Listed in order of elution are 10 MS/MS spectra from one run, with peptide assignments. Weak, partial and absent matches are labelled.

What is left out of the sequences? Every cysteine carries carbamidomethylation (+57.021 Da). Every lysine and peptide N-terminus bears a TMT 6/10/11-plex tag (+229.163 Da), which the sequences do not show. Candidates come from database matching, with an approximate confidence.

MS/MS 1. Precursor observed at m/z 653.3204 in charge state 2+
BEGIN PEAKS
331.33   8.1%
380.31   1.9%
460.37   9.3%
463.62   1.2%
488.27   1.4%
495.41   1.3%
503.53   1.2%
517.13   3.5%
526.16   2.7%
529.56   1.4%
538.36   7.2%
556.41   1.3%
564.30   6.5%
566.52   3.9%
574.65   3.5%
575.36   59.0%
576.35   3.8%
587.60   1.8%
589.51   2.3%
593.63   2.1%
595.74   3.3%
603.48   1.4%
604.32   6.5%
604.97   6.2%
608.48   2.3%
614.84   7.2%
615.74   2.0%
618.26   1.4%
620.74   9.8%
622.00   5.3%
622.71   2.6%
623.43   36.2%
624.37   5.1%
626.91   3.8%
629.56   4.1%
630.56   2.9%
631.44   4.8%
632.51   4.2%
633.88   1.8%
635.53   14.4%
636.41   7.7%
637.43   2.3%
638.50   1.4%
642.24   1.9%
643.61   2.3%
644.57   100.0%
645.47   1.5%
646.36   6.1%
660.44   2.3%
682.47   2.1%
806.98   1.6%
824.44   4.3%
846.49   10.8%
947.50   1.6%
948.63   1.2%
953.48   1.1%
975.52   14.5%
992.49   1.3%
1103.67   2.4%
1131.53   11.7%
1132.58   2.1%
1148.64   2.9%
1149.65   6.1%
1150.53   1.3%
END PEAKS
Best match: QHEAEEGVR plus a sodium ion in place of a proton (+21.982 Da), site not determined (confidence 0.90)
From protein: Plectin (PLEC, Q15149); Protein positions: 2696-2704
Matched peaks: y3 (331.33), y4 (460.37), y5 (589.51), p-H2O++ (644.57), b3 (646.36), y6 (660.44), b5 (846.49), b6 (975.52), a8 (1103.67), b8 (1131.53), b8 13C (1132.58)

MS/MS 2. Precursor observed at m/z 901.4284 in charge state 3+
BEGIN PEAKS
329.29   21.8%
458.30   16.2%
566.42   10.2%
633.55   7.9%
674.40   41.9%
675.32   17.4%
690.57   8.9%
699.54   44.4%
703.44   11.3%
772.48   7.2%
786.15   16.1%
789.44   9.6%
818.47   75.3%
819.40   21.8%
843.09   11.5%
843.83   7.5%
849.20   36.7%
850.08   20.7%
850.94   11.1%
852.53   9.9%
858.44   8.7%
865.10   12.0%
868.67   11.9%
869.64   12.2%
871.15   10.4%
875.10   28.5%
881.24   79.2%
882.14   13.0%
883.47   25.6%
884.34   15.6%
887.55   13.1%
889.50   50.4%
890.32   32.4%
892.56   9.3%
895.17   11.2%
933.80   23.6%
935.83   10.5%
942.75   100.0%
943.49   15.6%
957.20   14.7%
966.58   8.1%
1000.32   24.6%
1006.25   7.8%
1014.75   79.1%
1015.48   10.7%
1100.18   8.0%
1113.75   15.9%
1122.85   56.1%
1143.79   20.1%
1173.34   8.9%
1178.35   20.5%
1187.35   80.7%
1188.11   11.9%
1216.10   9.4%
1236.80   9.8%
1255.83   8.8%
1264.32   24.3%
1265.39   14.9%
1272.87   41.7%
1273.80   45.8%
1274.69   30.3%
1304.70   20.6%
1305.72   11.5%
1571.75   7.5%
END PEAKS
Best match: GESAEDKEHEEGRDSEEGPR via the M+1 peak (confidence 0.99)
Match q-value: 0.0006; From protein: Hepatoma-derived growth factor-related protein 2 (HDGFL2, Q7Z4V5); Protein positions: 611-630
Matched peaks: y3 (329.29), y4 (458.30), y10++ (566.42), y6 (674.40), y6 13C (675.32), y12-H2O++ (690.57), y12++ (699.54), b5 (703.44), y7-NH3 (772.48), b10++ (786.15), y7 (789.44), b6 (818.47), b6 13C (819.40), p-H2O+++ (895.17), y14++ (942.75), b13++ (957.20), y15++ (1000.32), b14++ (1014.75), y17++ (1100.18), b16-H2O++ (1113.75), b16++ (1122.85), y18++ (1143.79), b17-H2O++ (1178.35), b17++ (1187.35), b19++ (1264.32), b8 (1304.70), b8 13C (1305.72)

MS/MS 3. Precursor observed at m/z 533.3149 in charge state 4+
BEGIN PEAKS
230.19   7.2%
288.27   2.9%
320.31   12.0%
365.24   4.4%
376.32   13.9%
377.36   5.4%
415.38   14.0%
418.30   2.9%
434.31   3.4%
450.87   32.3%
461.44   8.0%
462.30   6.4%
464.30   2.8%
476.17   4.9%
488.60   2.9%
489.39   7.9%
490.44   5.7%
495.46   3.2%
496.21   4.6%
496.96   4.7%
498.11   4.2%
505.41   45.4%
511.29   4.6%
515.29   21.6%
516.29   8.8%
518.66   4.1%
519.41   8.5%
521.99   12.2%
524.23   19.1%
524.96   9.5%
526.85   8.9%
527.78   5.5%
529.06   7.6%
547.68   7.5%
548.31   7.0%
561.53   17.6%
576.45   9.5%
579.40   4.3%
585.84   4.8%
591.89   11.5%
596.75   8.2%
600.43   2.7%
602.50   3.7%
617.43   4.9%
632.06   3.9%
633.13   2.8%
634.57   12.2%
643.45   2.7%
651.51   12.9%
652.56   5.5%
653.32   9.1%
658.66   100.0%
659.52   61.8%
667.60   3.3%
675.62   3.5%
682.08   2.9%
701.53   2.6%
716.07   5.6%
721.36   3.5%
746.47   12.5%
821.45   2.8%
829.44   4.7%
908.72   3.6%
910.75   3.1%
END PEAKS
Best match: LKEYEAAVEQLK with a sodium ion in place of a proton (+21.982 Da); the site is not settled (confidence 0.90)
Matched peaks: y1 (376.32), b3++ (415.38), y2 (489.39), y7++ (505.41), b5++ or y8-NH3++ (561.53), b6++ or y11+++ (596.75), y3 (617.43), y9++ (651.51), b8++ (682.08), y10++ (716.07), b10++ (821.45), b3 (829.44)

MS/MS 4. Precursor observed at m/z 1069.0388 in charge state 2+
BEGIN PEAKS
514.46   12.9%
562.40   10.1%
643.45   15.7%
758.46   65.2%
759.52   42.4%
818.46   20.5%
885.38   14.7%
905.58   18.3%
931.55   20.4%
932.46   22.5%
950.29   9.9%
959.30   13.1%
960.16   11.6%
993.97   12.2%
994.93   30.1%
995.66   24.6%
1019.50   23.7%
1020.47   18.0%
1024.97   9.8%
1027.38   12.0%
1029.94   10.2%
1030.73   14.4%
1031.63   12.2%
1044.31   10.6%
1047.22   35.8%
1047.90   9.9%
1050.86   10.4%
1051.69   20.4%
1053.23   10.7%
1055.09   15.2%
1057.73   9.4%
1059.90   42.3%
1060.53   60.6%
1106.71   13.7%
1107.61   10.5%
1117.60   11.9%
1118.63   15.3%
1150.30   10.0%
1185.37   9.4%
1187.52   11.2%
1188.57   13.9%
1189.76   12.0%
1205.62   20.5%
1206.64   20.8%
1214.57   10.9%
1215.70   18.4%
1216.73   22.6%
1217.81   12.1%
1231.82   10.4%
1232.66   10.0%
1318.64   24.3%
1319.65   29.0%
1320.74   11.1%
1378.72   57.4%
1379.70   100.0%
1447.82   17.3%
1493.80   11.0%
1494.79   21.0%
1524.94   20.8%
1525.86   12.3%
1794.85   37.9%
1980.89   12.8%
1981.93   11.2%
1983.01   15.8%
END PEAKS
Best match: LGNEDFNSVIQQMAQGR via the M+1 peak (confidence 0.65) / LGNEDFN(+0.98)SVIQQMAQGR (confidence 0.25)
Either deamidation, or the instrument picked a heavier isotope.
From protein: InaD-like protein (PATJ, Q8NI35); Protein positions: 114-130
Matched peaks (best match): b3 (514.46), y5 (562.40), b4 (643.45), b5 (758.46), y7 (818.46), b6 (905.58), y8 (931.55), b7 (1019.50), b7 13C (1020.47), y9 (1030.73), p-H2O++ (1059.90), b8 (1106.71), b8 13C (1107.61), y10 (1117.60), b9-NH3 (1188.57), b9-NH3 13C (1189.76), b9 (1205.62), b10 (1318.64), y12 (1378.72), y13 (1493.80)

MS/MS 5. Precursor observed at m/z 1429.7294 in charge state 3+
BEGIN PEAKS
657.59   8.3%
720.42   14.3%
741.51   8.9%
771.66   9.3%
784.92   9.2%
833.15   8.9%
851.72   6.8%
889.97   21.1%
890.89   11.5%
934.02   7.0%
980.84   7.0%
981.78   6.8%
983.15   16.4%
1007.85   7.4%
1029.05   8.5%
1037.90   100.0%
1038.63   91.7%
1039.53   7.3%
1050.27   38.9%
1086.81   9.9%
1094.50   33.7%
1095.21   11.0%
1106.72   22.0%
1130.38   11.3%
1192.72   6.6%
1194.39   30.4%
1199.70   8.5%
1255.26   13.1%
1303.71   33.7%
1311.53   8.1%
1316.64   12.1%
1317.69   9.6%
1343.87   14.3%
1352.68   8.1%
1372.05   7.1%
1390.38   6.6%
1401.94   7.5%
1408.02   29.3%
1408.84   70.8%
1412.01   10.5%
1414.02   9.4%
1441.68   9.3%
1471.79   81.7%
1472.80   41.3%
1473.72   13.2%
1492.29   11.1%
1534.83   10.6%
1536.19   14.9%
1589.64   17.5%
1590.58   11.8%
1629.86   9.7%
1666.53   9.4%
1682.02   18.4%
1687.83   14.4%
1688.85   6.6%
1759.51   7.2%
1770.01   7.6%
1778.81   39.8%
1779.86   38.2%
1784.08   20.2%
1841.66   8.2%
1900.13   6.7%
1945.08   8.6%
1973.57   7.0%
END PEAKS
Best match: IISLDPSDCLQPLSMQALPAQPESLCIVEMGGTEK via the M+1 peak (confidence 0.30) / IISLDPSDCLQPLSMQ(+0.98)ALPAQPESLCIVEMGGTEK (confidence 0.25) / IISLDPSDCLQPLSMQALPAQ(+0.98)PESLCIVEMGGTEK (confidence 0.25) / IISLDPSDCLQ(+0.98)PLSMQALPAQPESLCIVEMGGTEK (confidence 0.05) / none of these (confidence 0.15)
From protein: Splicing factor 3B subunit 3 (SF3B3, Q15393); Protein positions: 616-650
Matched peaks (best match): y5 (720.42), b5 (771.66), y14++ (889.97), y17-H2O++ (1029.05), y17++ (1037.90), b17++ (1050.27), y18++ (1094.50), b18++ (1106.72), y19++ (1130.38), y9 (1192.72), y20++ (1194.39), b10 (1343.87), y10 (1352.68), b11 (1471.79), b11 13C (1472.80), y12-H2O (1534.83), y28++ (1666.53), b13 or y13 (1682.02), y14 (1778.81), y14 13C (1779.86), b30++ (1784.08), b15 (1900.13)

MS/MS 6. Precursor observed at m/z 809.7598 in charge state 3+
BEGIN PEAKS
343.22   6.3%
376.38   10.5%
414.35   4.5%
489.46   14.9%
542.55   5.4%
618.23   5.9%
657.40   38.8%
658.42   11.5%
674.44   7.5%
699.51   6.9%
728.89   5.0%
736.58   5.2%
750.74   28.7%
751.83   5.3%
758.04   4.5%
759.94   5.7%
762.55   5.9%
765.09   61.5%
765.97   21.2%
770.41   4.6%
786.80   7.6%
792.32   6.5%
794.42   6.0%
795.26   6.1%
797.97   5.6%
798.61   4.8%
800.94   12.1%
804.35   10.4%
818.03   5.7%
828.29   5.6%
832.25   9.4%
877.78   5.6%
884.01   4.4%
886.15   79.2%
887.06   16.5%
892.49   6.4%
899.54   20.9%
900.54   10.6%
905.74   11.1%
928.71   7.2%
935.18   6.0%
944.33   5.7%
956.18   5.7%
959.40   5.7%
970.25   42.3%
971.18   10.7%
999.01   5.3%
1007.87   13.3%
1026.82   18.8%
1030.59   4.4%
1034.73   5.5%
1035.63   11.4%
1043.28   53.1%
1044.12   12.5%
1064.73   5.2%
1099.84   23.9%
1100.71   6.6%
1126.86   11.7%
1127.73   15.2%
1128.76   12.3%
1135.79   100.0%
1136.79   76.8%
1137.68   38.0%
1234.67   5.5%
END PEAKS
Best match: unassigned

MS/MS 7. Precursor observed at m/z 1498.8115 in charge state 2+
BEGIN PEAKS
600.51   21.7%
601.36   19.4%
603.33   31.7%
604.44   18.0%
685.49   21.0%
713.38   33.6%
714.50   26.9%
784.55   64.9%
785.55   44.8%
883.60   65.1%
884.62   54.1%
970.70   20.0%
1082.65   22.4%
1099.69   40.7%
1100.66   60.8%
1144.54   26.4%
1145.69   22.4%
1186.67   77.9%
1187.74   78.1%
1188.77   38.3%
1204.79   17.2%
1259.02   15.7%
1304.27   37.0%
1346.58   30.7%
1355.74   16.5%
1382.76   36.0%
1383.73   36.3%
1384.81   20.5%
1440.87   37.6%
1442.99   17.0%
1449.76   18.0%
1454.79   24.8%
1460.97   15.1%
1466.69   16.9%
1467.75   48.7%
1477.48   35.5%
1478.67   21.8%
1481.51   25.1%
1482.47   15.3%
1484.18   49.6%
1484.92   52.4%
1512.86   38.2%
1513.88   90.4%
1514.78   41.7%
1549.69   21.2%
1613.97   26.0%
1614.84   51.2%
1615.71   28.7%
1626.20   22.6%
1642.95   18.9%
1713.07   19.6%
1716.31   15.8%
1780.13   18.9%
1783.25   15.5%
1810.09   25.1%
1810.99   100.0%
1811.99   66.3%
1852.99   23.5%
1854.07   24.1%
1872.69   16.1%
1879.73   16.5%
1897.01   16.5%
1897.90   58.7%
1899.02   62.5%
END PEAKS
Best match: QQNLAVSESPVTPSALAELLDLLDSR via the M+1 peak (confidence 0.75) / QQN(+0.98)LAVSESPVTPSALAELLDLLDSR (confidence 0.10) / none of these (confidence 0.15)
Either deamidation, or the instrument picked a heavier isotope.
From protein: Glutamyl-tRNA(Gln) amidotransferase subunit B, mitochondrial (GATB, O75879); Protein positions: 436-461
Matched peaks (best match): b3 (600.51), y5 (603.33), a4 (685.49), b4 (713.38), b5 (784.55), b6 (883.60), b7 (970.70), b8-NH3 (1082.65), b8 (1099.69), y10 (1144.54), y10 13C (1145.69), b9 (1186.67), b11 (1382.76), b11 13C (1383.73), b12-NH3 (1466.69), y14 (1512.86), y15 (1613.97), y16 (1713.07), y17 (1810.09), y18 (1897.01)

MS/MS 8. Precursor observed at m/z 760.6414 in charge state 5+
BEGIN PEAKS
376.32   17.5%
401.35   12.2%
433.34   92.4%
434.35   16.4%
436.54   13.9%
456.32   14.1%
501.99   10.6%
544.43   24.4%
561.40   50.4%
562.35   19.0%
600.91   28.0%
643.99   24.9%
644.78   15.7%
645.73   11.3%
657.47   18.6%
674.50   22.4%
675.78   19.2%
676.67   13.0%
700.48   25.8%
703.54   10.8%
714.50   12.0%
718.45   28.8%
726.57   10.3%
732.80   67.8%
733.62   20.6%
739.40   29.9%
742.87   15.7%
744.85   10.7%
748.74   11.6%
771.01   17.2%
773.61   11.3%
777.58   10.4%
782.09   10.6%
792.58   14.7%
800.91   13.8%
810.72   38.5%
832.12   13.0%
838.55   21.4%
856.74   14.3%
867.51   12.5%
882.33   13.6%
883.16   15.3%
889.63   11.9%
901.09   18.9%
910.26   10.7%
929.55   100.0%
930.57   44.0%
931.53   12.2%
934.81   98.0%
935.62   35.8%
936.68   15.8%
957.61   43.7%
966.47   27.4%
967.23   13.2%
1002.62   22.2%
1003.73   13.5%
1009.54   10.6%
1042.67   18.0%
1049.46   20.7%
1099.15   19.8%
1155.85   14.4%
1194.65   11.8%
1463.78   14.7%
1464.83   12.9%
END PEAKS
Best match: GSGLLGSQPQPVIPASVIPEELISQAQVVLQGK via the M+1 peak (confidence 0.80) / none of these (confidence 0.20)
Matched peaks: y1 (376.32), y2 (433.34), y2 13C (434.35), b4 (544.43), y3 (561.40), y3 13C (562.35), y10++ (643.99), b5 (657.47), y4 (674.50), y11++ (700.48), b6 (714.50), y5 (773.61), b8 (929.55), b8 13C (930.57), y15++ (934.81), b9-NH3 (1009.54), b13 or b27++ (1463.78)

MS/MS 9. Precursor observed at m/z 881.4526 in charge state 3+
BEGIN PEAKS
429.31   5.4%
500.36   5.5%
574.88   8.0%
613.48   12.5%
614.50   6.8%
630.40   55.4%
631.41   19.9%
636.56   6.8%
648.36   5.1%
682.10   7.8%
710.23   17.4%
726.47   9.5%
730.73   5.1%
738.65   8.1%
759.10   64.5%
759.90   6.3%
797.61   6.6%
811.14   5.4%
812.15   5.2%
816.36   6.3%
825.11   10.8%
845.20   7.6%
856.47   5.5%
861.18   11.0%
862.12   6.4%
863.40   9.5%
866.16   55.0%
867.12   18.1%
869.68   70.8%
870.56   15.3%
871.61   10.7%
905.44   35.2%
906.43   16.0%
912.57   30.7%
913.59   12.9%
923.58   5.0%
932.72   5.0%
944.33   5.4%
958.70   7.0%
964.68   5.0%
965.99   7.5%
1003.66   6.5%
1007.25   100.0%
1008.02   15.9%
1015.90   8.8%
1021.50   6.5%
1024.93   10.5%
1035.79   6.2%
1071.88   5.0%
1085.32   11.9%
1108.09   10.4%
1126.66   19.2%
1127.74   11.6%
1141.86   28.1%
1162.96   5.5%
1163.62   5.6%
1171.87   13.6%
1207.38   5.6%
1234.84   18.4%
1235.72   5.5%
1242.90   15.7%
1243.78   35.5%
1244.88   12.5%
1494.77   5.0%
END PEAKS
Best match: AQALLADVDTLLFDCDGVLWR with a sodium ion in place of a proton (+21.982 Da); the site is not settled (confidence 0.90)
From protein: Glycerol-3-phosphate phosphatase (PGP, A6NDG6); Protein positions: 21-41
Matched peaks: b2 (429.31), b3 (500.36), b9++ (574.88), b4 (613.48), y5 (630.40), y5 13C (631.41), b11++ (682.10), b5 (726.47), b12++ (738.65), b6 (797.61), y13++ (816.36), y14++ (866.16), b14++ (869.68), y7 (905.44), y7 13C (906.43), b7 (912.57), b7 13C (913.59), y15++ (923.58), b16++ (1007.25), y17++ (1015.90), b17++ (1035.79), b18++ (1085.32), b19++ (1141.86), y20++ (1171.87), b20++ (1234.84), y12 (1494.77)

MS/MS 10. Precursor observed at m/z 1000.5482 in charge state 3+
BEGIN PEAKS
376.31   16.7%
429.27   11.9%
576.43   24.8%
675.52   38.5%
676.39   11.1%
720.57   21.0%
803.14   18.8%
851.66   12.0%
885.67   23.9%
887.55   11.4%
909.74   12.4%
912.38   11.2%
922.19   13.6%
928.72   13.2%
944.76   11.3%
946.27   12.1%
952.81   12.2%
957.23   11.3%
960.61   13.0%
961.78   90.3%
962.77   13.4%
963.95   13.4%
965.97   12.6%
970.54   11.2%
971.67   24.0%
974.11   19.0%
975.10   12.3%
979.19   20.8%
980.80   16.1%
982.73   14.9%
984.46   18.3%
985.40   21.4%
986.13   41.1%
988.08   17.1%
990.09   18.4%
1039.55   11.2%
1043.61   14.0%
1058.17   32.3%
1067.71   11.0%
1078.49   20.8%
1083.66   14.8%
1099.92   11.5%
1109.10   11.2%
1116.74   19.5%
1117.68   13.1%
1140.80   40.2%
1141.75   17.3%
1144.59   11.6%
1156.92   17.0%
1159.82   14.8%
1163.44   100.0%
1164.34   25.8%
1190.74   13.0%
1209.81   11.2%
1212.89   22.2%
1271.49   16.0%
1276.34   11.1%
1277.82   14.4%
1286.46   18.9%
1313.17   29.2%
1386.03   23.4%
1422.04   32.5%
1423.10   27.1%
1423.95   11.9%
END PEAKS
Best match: AQFVPLPVSVSVEFAVAATDCIAK plus a sodium ion in place of a proton (+21.982 Da), site not determined (confidence 0.40) / none of these (confidence 0.60)
Matched peaks: y1 (376.31), b2 (429.27), b3 (576.43), b4 (675.52), b4 13C (676.39), y4 (720.57), b13++ (803.14), b6 (885.67), b15++ (912.38), b16-H2O++ (952.81), b16++ (961.78), b7 (982.73), y18++ (1058.17), b20++ (1140.80), y20++ (1163.44), y21++ (1212.89), y22++ (1286.46)

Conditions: The sample analysed here came from Homo sapiens. Proteolysis: trypsin. Instrument: Orbitrap Fusion Lumos, CID. Expect fragment mass errors of up to 0.5 m/z.